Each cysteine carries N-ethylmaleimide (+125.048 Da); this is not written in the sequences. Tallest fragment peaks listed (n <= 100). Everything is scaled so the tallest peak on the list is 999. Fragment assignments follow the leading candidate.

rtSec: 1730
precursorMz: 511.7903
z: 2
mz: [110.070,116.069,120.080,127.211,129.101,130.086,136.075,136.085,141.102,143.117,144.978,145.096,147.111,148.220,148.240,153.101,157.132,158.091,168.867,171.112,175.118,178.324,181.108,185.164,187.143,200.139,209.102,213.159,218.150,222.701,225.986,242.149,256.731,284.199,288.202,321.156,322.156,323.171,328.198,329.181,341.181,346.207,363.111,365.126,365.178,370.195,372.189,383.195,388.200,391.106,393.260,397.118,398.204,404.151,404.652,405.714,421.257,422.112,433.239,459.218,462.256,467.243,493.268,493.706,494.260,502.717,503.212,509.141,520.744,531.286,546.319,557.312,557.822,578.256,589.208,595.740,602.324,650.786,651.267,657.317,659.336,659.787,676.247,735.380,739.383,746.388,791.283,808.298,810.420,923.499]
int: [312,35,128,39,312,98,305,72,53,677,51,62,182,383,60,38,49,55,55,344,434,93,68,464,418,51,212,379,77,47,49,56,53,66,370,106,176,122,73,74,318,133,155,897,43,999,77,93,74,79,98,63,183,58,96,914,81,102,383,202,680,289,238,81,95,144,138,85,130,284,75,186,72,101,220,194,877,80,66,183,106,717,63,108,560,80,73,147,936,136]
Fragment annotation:
175.118	y1
288.202	y2
531.286	y4
602.324	y5
739.383	y6
370.195	y6++
810.420	y7
405.714	y7++
923.499	y8
462.256	y8++
213.159	b2
284.199	b3
421.257	b4
735.380	b7
158.091	y1-NH3
185.164	a2
393.260	a4
181.108	AH-CO internal
209.102	AH internal
110.070	imm H
Rank 1: VLAHANEIR
Probability correct: 99%
PTMs: none | Formula: C44H75N15O13 | Explained intensity: 43% | Cleavages seen: 7 of 8 | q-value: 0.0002 | Protein match: U3 small nucleolar RNA-associated protein 10 (FGENESH: predicted gene_13.77, A0A0K3CT51) | Residues: 509-517 | Taxon: Rhodotorula toruloides | Termini: one end was not made by the enzyme

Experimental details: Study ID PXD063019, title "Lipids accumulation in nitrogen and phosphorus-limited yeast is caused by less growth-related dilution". Species in the dataset: Yarrowia lipolytica and Rhodotorula toruloides. Conditions of this sample: strain: IFO0880; material: cells; method: label-free data-dependent acquisition, Orbitrap Fusion Lumos. The protease here was trypsin. Fragmented using HCD.